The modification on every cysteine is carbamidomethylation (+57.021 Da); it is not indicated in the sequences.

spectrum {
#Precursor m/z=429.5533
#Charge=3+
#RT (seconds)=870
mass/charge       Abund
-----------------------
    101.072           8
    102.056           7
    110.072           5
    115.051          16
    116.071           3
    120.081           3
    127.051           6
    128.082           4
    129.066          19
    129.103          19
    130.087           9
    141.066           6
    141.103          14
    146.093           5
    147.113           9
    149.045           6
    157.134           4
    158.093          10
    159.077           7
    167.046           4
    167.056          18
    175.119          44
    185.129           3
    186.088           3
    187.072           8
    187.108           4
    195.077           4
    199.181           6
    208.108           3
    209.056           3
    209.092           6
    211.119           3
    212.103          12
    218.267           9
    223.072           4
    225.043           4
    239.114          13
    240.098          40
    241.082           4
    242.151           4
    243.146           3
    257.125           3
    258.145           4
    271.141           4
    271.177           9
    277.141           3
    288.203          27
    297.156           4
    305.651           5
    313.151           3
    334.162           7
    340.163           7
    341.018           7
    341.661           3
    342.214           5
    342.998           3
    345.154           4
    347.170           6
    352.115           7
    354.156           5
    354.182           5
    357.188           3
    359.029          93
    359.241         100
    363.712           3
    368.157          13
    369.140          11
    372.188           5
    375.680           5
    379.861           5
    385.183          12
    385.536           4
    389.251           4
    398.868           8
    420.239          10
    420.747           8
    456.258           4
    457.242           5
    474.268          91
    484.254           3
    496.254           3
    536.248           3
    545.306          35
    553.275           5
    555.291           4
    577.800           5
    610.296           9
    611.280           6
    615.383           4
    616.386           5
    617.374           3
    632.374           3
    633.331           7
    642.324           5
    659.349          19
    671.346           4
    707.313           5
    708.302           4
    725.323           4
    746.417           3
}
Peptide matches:
  QQEK[GG]NADALR, 99%
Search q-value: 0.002 | Taxon: Homo sapiens | Measured neutral mass: 1285.638 Da | Order not shown by the fragments: E3-K4
Peak assignments: 101.072 a1 | 102.056 imm. E | 157.134 internal AL-CO | 158.093 y1-NH3 | 159.077 internal AD-CO | 175.119 y1 | 185.129 internal AL | 186.088 internal NA | 187.072 internal AD | 239.114 b2-H2O | 240.098 b2-NH3 | 257.125 b2 | 271.177 y2-NH3 | 288.203 y2 | 305.651 b4-H2O(2+) | 342.214 y3-NH3 | 357.188 internal K[GG]N | 359.241 y3 | 368.157 b3-H2O | 369.140 b3-NH3 | 372.188 internal EK[GG] | 456.258 y4-H2O | 457.242 y4-NH3 | 474.268 y4 | 545.306 y5 | 610.296 b4-H2O | 611.280 b4-NH3 | 642.324 y6-NH3 | 659.349 y6 | 725.323 b5-NH3

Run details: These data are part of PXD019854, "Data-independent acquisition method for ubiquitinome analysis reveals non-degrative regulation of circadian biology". The analysed material came from Homo sapiens. Lysis in SDC buffer, reduction/alkylation, trypsin/LysC digestion; basic reversed-phase fractionation into 96 fractions concatenated into pools; K-ε-GG antibody diGly enrichment; nanoLC (50 cm C18) on Q Exactive HF-X, DDA Top12 HCD for library. Conditions of this sample: strain: U2OS; material: cells; treatment: MG132 (proteasome inhibitor); dose: 10 µM; time: 4 h; medium: DMEM with 10% fetal bovine serum; extract: diGly (K-ε-GG) antibody enrichment; fraction: pool P1. The sample was digested using trypsin. Fragmentation used: HCD.